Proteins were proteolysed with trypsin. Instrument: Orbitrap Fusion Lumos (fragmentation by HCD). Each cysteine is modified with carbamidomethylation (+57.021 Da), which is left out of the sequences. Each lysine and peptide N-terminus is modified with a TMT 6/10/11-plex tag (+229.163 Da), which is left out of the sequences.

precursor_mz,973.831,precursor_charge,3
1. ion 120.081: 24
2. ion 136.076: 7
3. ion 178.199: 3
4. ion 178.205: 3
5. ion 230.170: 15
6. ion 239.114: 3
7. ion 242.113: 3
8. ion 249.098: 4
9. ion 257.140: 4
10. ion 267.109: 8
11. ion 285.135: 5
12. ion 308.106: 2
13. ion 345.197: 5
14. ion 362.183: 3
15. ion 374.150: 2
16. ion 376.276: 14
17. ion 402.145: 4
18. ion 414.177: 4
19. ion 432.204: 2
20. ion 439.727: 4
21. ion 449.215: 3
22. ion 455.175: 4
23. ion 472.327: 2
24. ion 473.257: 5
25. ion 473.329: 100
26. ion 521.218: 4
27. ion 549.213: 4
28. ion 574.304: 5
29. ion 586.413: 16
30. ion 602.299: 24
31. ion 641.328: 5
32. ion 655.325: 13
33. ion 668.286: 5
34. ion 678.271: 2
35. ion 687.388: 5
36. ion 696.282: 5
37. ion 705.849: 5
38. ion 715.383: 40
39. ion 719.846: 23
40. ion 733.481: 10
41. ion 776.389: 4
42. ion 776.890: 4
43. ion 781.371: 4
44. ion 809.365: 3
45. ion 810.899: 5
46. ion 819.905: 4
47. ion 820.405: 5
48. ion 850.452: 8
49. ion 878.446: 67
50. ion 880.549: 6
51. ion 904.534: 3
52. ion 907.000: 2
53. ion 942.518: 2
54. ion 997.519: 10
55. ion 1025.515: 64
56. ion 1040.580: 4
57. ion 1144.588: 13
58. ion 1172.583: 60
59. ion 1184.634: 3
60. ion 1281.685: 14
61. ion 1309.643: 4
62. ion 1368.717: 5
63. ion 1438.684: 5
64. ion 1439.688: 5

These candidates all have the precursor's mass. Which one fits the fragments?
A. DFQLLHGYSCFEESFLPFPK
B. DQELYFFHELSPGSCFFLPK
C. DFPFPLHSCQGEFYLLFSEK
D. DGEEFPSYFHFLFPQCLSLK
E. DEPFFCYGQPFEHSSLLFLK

Chosen: B (DQELYFFHELSPGSCFFLPK). The matched b and y ions number 4 for A, 22 for B, 2 for C, 2 for D and 2 for E.

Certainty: 99%
Peaks accounted for: imm. F (120.081) | imm. Y (136.076) | intact tag (230.170) | int HE-CO (239.114) | int SPG (242.113) | int HE-H2O (249.098) | int FH-CO (257.140) | int HE (267.109) | int FH (285.135) | int CF (308.106) | b1+ (345.197) | y1+ (376.276) | int PGSC (402.145) | int FHE (414.177) | int FFH (432.204) | int CFF (455.175) | b2+ (473.257) | y2+ (473.329) | int PGSCF (549.213) | a3+ (574.304) | y3+ (586.413) | b3+ (602.299) | b8++ (655.325) | a4+ (687.388) | int PGSCFF (696.282) | b4+ (715.383) | b9++ (719.846) | y4+ (733.481) | b10++ (776.389) | b10++ 13C (776.890) | b11-H2O++ (810.899) | b11++ (819.905) | b11++ 13C (820.405) | a5+ (850.452) | b5+ (878.446) | y5+ (880.549) | a6+ (997.519) | b6+ (1025.515) | y6+ (1040.580) | a7+ (1144.588) | b7+ (1172.583) | y8+ (1184.634) | y9+ (1281.685) | b8+ (1309.643) | y10+ (1368.717) | b9+ (1438.684) | b9+ 13C (1439.688)